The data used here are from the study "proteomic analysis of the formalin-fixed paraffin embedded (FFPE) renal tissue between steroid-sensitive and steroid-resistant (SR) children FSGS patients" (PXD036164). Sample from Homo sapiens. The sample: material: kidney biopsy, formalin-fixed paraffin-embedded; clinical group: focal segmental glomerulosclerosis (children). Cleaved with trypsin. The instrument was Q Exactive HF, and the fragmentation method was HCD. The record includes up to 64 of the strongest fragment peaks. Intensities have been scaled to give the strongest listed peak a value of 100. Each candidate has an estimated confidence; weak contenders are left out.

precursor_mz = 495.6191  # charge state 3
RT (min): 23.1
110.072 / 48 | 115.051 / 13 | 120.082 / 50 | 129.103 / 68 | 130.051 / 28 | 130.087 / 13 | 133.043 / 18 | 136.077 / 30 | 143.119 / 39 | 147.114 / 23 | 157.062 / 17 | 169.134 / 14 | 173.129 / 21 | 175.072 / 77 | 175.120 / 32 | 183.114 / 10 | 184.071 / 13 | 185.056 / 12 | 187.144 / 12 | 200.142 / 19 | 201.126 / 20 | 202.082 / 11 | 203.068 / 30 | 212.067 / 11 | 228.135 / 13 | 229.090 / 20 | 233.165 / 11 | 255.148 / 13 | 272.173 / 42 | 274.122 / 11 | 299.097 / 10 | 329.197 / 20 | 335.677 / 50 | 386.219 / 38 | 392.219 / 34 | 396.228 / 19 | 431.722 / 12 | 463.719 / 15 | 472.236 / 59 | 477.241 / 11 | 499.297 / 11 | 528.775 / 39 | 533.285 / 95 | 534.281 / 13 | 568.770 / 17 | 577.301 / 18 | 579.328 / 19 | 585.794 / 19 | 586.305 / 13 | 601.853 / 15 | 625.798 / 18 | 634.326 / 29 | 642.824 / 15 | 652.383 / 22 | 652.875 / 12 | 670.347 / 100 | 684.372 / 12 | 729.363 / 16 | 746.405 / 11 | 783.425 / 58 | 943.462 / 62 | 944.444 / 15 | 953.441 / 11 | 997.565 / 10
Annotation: -
Likeliest peptide: no reliable match
Observed mass: 1483.835 Da